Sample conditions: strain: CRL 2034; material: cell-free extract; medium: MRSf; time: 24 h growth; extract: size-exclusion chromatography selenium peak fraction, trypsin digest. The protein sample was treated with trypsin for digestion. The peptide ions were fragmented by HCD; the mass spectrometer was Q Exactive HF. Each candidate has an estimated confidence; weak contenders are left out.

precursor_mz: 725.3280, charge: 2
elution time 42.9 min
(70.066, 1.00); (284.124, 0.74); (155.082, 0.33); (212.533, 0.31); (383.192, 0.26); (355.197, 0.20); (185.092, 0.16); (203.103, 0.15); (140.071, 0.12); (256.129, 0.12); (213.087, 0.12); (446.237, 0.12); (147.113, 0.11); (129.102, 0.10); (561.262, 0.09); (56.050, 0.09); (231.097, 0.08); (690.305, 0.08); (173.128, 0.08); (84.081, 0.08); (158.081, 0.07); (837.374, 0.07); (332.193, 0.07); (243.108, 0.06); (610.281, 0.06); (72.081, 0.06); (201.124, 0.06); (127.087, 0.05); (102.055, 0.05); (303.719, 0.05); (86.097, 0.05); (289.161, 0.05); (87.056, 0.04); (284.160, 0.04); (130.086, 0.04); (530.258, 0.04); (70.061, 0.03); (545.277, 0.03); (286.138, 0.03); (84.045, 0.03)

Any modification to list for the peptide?
Nope.

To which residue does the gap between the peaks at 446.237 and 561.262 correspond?
The step is 115.025; aspartate (D) has residue mass 115.027 and matches it.

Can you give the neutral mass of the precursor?
1448.641 Da, i.e. (m/z − 1.00728) × 2.

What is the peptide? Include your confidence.
ETPGEVFEDNGQK
Certainty: high, 99%

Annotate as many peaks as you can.
mz,ion
70.066,imm(P)
284.124,internal-PGE
383.192,internal-PGEV
203.103,a2
256.129,internal-TPG
213.087,b2-18
446.237,y4
147.113,y1
129.102,y1-18
561.262,y5
231.097,b2
690.305,y6
84.081,imm(K-17)
837.374,y7
332.193,y3
610.281,y11(2+)
72.081,imm(V)
102.055,a1
87.056,imm(N)
130.086,y1-17
530.258,internal-PGEVF
286.138,internal-GEV
84.045,imm(E-18)